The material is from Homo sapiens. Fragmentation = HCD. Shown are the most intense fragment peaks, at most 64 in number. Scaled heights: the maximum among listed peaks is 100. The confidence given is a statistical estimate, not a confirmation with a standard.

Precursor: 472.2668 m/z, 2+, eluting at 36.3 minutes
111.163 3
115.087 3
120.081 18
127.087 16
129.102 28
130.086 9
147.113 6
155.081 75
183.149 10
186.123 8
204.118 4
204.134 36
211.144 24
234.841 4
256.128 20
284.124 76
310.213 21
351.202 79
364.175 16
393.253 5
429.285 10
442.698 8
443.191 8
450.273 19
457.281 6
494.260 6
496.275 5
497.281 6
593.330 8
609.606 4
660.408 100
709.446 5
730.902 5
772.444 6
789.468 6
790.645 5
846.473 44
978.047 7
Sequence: PGEPLVFGK
Confidence: confident
Mods: none | Chemical formula: C45H70N10O12 | Calculated mass: 942.5175 Da | Precursor mass error: +1.7 ppm | Explained intensity: 85% | Bonds covered: 7 of 8
What each peak is: y1+ (147.113) | y2+ (204.134) | y3+ (351.202) | y4+ (450.273) | y6+ (660.408) | y8+ (846.473) | b2+ (155.081) | b3+ (284.124) | b5+ (494.260) | b6+ (593.330) | y1-H2O+ (129.102) | y1-NH3+ (130.086) | y2-H2O+ (186.123) | a2+ (127.087) | a3+ (256.128) | int PL-CO (183.149) | int PL (211.144) | int PLV (310.213) | int PLVF (457.281) | imm(F) (120.081)